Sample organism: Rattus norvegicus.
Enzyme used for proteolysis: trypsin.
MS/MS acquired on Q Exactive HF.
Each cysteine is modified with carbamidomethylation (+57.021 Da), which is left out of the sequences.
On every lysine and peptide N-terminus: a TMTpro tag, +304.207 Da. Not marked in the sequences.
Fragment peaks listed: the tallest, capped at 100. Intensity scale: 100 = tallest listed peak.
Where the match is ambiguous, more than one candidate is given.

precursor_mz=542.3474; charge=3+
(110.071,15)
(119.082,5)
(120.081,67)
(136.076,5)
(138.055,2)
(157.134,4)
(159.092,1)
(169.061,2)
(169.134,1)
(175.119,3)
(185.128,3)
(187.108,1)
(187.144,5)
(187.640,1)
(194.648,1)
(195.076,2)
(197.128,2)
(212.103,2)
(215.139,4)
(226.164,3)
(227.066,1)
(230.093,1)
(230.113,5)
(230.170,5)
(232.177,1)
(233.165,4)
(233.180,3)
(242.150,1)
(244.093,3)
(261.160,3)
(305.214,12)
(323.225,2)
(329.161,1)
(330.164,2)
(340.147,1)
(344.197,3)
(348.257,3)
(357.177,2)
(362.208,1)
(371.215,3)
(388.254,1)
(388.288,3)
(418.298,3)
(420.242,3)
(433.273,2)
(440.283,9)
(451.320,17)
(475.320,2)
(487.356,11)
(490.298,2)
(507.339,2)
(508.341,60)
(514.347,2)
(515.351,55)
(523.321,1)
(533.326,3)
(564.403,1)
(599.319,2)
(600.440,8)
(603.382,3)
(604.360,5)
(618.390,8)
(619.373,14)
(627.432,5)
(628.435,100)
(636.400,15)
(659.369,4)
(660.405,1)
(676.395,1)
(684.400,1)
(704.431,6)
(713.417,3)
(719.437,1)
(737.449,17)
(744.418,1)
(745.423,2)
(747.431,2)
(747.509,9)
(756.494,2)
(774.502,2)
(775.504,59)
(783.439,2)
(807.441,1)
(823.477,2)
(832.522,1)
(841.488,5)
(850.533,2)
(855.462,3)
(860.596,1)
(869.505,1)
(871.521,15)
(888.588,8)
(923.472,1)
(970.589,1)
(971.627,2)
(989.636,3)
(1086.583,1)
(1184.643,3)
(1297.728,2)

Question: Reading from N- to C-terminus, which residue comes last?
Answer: Lysine, i.e. K.

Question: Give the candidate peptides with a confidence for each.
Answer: PILFLTQGK
Confidence: secure, 99%

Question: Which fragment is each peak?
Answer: 451.320 is y1 | 226.164 is y1++ | 508.341 is y2 | 636.400 is y3 | 737.449 is y4 | 850.533 is y5 | 515.351 is b2 | 628.435 is b3 | 775.504 is b4 | 888.588 is b5 | 989.636 is b6 | 618.390 is y3-H2O | 619.373 is y3-NH3 | 719.437 is y4-H2O | 832.522 is y5-H2O | 490.298 is y6-H2O++ | 603.382 is y8-H2O++ | 971.627 is b6-H2O | 487.356 is a2 | 600.440 is a3 | 747.509 is a4 | 860.596 is a5 | 187.144 is int. LT-CO | 197.128 is int. LT-H2O | 212.103 is int. TQ-H2O | 215.139 is int. LT | 230.113 is int. TQ | 233.165 is int. LF-CO | 261.160 is int. LF | 344.197 is int. FLT-H2O | 362.208 is int. FLT | 120.081 is immonium F | 305.214 is intact tag

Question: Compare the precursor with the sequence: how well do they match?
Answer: The calculated m/z is 542.3476, so the error is -0.3 ppm.

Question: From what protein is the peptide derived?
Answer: Glycerophosphocholine phosphodiesterase GPCPD1 (Gpcpd1, Q80VJ4), residues 520 to 528 (shared; other genes: 1).

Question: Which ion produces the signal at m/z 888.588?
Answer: You are looking at b5 at m/z 888.588, which corresponds to the first 5 residues (PILFL), charge 1+.